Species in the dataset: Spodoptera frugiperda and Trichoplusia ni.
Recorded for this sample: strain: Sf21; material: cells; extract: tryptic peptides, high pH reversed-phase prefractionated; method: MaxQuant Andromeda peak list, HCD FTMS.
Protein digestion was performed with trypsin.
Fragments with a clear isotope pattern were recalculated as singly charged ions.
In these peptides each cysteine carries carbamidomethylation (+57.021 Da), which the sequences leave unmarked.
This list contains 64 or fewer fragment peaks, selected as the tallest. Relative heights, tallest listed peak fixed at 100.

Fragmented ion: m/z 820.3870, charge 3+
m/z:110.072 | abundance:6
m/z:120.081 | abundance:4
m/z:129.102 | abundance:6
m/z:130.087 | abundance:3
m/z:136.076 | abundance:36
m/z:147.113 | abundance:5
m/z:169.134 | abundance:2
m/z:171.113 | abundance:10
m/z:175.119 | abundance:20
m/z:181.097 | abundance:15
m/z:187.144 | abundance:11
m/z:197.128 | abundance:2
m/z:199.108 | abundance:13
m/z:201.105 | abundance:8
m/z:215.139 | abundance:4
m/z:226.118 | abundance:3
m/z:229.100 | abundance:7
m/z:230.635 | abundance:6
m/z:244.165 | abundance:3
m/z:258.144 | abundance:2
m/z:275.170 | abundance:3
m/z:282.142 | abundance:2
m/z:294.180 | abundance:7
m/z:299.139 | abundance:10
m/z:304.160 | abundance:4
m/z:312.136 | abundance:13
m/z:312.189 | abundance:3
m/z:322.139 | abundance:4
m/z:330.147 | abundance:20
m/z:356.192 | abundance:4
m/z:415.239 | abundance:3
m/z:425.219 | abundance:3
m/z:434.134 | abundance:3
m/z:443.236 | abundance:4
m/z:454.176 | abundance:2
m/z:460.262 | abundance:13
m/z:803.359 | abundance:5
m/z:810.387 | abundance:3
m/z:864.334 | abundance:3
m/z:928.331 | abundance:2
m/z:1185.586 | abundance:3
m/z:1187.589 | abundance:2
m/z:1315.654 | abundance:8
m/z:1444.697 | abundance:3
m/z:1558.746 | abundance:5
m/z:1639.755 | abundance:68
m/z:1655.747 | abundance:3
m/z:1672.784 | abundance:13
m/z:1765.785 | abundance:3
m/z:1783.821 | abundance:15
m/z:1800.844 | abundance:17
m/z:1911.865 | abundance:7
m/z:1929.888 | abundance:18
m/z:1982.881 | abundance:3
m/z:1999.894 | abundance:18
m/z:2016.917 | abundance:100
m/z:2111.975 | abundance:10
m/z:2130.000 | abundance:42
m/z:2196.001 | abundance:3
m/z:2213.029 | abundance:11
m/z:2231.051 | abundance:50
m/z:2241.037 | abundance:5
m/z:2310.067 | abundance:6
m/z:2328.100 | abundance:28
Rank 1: MPTISEQNNEQLQEELDRER
Posterior probability: 99%
Modifications: none | Formula: C99H163N31O40S | Share of listed intensity explained: 72% | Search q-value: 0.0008 | Order taken from the database: L12-D17
Ions assigned: y16 2016.917 | y18 2231.051 | y17 2130.000 | y19 2328.100 | b3 330.147 | y1 175.119 | y15 1929.888 | b17 1999.894 | y14 1800.844 | int. PT-H2O 181.097 | y14-NH3 1783.821 | b3-H2O 312.136 | y13 1672.784 | int. PT 199.108 | y3 460.262 | y18-H2O 2213.029 | int. TI-CO 187.144 | int. PT-CO 171.113 | y17-H2O 2111.975 | a2 201.105 | y10 1315.654 | b2 229.100 | int. PTI-H2O 294.180 | y15-H2O 1911.865 | y3^2 230.635 | y12 1558.746 | b4 443.236 | y2 304.160 | int. TI 215.139 | int. PTI 312.189 | y11 1444.697 | a4 415.239 | b4-H2O 425.219 | y13-NH3 1655.747 | y9 1187.589 | int. TI-H2O 197.128